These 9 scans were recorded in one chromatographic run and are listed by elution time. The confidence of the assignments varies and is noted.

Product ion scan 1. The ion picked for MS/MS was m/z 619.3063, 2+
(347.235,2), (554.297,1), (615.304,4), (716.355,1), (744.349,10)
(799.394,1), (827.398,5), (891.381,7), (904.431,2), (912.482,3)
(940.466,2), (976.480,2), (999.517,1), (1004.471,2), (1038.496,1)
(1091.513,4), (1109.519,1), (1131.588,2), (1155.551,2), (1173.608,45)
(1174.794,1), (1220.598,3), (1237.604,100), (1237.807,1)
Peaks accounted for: 347.235 [y3+], 615.304 [b5+], 744.349 [b6+], 891.381 [b7+], 1004.471 [b8+], 1091.513 [b9+], 940.466 [b8-CH4SO+], 716.355 [a6+], 976.480 [a8+], 1237.604 [parent+]
ID: LRDTEEM(+15.99)LSK
Match probability: 90%
Could also be: none in contention
Modified residues: oxidation on M7
Calculated monoisotopic mass: 1236.6020 Da
Bonds covered: 5 of 9
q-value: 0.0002
Neutral mass: 1236.598 Da

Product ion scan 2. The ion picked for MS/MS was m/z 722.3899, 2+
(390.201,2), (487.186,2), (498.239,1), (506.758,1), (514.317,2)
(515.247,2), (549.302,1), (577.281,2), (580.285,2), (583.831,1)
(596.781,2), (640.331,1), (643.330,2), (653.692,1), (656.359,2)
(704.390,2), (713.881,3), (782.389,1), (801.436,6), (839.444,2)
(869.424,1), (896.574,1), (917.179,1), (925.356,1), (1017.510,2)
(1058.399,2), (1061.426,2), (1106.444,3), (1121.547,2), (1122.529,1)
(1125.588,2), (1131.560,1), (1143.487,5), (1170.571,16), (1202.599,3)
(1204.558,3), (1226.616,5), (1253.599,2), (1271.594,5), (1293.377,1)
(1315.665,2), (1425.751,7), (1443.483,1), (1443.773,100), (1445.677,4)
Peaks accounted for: 704.390 [y7+], 801.436 [y8+], 1017.510 [y10+], 1131.560 [y11+], 1202.599 [y12+], 1315.665 [y13+], 643.330 [b6+], 839.444 [b8+], 1125.588 [b11+], 1226.616 [b12+], 640.331 [b13-H2O++], 713.881 [parent-NH3++], 1443.773 [parent+]
ID: KLANSEPVGTQTAK
Match probability: 90%
Could also be: none in contention
Modified residues: none
Calculated monoisotopic mass: 1442.7729 Da
Bonds covered: 9 of 13
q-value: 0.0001
Neutral mass: 1442.765 Da

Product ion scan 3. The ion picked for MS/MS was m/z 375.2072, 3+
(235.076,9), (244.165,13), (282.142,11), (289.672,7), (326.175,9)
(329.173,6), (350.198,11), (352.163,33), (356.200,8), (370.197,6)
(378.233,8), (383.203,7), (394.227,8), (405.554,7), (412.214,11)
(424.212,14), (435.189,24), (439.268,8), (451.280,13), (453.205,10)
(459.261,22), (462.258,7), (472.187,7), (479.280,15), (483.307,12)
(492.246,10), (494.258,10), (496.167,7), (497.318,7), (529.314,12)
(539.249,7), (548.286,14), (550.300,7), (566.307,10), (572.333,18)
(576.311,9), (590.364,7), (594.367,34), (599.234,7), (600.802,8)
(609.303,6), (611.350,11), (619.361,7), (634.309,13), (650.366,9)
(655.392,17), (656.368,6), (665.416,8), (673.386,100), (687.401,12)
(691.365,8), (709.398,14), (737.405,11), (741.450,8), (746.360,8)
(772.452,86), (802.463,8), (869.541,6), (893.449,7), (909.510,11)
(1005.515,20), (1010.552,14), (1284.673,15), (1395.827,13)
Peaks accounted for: 244.165 [y2+], 497.318 [y4+], 594.367 [y5+], 665.416 [y6+], 383.203 [b7-H2O++]
ID: TLDEAPRPPK
Match probability: 90%
Could also be: none in contention
Modified residues: none
Calculated monoisotopic mass: 1122.6033 Da
Bonds covered: 4 of 9
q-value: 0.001
Neutral mass: 1122.600 Da

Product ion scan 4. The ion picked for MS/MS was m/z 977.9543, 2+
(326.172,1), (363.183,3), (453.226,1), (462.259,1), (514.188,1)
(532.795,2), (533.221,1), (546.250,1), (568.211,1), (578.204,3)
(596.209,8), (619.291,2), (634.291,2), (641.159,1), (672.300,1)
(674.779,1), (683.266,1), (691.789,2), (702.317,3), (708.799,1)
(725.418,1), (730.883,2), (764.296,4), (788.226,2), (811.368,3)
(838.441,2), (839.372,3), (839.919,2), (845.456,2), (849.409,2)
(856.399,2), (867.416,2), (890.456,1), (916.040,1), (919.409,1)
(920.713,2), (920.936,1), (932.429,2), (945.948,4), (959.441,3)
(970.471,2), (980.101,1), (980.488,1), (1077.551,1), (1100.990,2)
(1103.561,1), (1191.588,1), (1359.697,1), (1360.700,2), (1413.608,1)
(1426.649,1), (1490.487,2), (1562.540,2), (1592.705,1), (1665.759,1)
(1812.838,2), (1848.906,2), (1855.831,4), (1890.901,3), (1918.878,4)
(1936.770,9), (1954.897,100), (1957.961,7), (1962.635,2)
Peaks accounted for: 363.183 [y3+], 462.259 [y4+], 1077.551 [y9+], 1191.588 [y10+], 1359.697 [y12+], 920.936 [y17++], 596.209 [b7+], 764.296 [b9+], 1592.705 [b16+], 578.204 [b7-H2O+], 568.211 [a7+], 945.948 [parent-CH4SO++], 1360.700 [y12+ M+1]
ID: GGYGGGM(+15.99)PANVQM(+15.99)QLVDTK
Match probability: 90%
Could also be: none in contention
Modified residues: oxidation on M7 and oxidation on M13
Calculated monoisotopic mass: 1953.8924 Da
Bonds covered: 6 of 18
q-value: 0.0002
Neutral mass: 1953.894 Da

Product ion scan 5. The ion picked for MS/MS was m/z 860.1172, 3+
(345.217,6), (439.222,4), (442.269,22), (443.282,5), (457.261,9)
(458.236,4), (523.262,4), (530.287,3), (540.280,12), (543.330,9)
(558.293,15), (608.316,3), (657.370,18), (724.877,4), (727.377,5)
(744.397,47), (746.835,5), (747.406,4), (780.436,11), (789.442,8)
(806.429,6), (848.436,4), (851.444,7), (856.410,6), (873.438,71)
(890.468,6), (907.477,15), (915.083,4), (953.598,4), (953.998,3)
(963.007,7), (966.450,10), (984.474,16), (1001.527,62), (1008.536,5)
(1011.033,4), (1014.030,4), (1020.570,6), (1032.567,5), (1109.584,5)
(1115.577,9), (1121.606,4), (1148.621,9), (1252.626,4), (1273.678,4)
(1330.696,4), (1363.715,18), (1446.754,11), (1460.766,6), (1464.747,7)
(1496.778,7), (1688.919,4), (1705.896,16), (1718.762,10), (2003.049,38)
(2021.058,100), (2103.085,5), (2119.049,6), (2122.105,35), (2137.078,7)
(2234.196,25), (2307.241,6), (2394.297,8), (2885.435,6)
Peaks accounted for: 442.269 [y4+], 543.330 [y5+], 657.370 [y6+], 744.397 [y7+], 873.438 [y8+], 608.316 [y11++], 2021.058 [y19+], 1011.033 [y19++], 2122.105 [y20+], 558.293 [b6+], 1363.715 [b14+], 1464.747 [b15+], 789.442 [b16++], 1705.896 [b17+], 2137.078 [b21+], 727.377 [y7-NH3+], 856.410 [y8-NH3+], 984.474 [y9-NH3+], 953.998 [y18-NH3++], 2003.049 [y19-H2O+], 1109.584 [y21-NH3++], 439.222 [b5-H2O+], 540.280 [b6-H2O+], 1446.754 [b15-H2O+], 780.436 [b16-H2O++], 1688.919 [b17-NH3+], 2119.049 [b21-H2O+], 530.287 [a6+]
ID: ANSALTPPKPESGLTLQESNTPGLR
Match probability: 90%
Could also be: none in contention
Modified residues: none
Calculated monoisotopic mass: 2577.3398 Da
Bonds covered: 10 of 24
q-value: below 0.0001
Neutral mass: 2577.330 Da

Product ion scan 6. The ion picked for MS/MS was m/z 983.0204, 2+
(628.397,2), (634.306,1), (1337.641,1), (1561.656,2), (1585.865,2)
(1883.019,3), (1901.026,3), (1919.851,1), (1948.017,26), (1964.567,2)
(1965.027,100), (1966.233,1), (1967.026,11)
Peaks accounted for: 628.397 [y6+], 1337.641 [b12+], 1965.027 [parent+]
ID: QSYKGSPM(+15.99)EISLPIALSK
Match probability: 60%
Could also be: none in contention
Neutral mass: 1964.026 Da

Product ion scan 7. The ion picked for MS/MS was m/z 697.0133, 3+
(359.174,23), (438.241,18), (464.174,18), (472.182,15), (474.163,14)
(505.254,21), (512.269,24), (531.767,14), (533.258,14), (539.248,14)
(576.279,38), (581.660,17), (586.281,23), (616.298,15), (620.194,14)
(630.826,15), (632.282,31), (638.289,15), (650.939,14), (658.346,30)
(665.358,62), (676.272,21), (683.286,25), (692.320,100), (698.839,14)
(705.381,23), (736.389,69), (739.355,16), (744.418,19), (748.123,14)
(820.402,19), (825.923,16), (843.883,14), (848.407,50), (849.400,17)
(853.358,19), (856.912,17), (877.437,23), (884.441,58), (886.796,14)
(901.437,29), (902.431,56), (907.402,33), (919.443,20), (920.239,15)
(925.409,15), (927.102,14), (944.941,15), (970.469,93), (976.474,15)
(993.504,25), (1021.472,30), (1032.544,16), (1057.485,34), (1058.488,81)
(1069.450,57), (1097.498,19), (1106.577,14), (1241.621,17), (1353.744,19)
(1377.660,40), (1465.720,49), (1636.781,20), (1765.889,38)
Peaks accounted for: 438.241 [y4+], 665.358 [y6+], 736.389 [y7+], 970.469 [y9+], 1057.485 [y10+], 1241.621 [y12+], 944.941 [y18++], 848.407 [b8+], 919.443 [b9+], 1032.544 [b10+], 1106.577 [y11-CH4SO+], 843.883 [y16-H2O++], 901.437 [b9-H2O+], 902.431 [b9-NH3+], 464.174 [int. QGYD]
ID: VTIAQGYDALSSM(+15.99)ANIAGYK
Match probability: 90%
Could also be: none in contention
Modified residues: oxidation on M13
Calculated monoisotopic mass: 2088.0198 Da
Bonds covered: 8 of 19
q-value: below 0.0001
Neutral mass: 2088.018 Da

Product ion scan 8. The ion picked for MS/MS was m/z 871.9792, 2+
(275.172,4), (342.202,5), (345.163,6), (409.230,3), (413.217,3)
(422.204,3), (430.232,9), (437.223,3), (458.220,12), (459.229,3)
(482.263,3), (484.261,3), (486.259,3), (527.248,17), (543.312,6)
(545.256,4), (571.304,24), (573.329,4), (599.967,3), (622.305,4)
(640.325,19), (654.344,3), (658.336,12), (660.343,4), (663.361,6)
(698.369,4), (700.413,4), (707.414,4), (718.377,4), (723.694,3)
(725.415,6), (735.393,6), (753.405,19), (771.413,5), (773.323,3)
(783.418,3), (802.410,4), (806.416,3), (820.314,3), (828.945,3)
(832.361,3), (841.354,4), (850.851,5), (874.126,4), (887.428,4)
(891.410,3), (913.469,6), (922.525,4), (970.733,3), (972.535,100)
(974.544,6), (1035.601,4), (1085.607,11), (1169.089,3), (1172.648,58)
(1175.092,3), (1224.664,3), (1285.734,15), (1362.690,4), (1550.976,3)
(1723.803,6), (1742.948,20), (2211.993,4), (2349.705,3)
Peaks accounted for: 275.172 [y2+], 972.535 [y9+], 1085.607 [y10+], 543.312 [y10++], 1172.648 [y11+], 1285.734 [y12+], 458.220 [b5+], 571.304 [b6+], 658.336 [b7+], 771.413 [b8+], 640.325 [b7-H2O+], 753.405 [b8-H2O+], 1742.948 [parent+], 342.202 [int. DLI]
ID: SAADLISLPTTVEGLQK
Match probability: 90%
Could also be: none in contention
Modified residues: none
Calculated monoisotopic mass: 1741.9462 Da
Bonds covered: 5 of 16
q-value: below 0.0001
Neutral mass: 1741.944 Da

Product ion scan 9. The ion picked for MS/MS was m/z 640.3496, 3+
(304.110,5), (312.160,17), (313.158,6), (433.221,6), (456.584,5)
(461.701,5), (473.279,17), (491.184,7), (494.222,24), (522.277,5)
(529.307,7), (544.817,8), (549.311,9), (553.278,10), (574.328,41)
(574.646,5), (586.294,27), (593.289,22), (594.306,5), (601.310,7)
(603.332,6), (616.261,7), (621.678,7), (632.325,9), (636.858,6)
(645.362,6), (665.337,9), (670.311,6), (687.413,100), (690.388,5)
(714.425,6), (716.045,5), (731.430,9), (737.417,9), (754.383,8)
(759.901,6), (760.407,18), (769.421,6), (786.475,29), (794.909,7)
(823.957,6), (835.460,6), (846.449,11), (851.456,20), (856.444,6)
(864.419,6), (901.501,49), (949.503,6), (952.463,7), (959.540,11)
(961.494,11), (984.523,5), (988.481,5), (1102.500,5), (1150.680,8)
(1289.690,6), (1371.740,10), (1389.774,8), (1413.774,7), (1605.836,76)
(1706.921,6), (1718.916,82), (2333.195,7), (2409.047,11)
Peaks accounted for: 731.430 [y7+], 846.449 [y8+], 959.540 [y9+], 1389.774 [y13+], 759.901 [y14++], 1605.836 [y15+], 1718.916 [y16+], 1371.740 [y13-H2O+], 794.909 [y15-NH3++], 851.456 [y16-NH3++], 586.294 [b11-NH3++]
ID: SIISETSNKIDAEIASLK
Match probability: 90%
Could also be: none in contention
Modified residues: none
Calculated monoisotopic mass: 1918.0259 Da
Bonds covered: 7 of 17
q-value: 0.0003
Neutral mass: 1918.027 Da

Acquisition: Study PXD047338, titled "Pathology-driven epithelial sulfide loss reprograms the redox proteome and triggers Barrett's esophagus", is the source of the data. The sample was taken from Homo sapiens. Sample conditions: material: esophageal biopsy. Protein digestion was performed with trypsin. The instrument in this experiment was timsTOF Pro 2.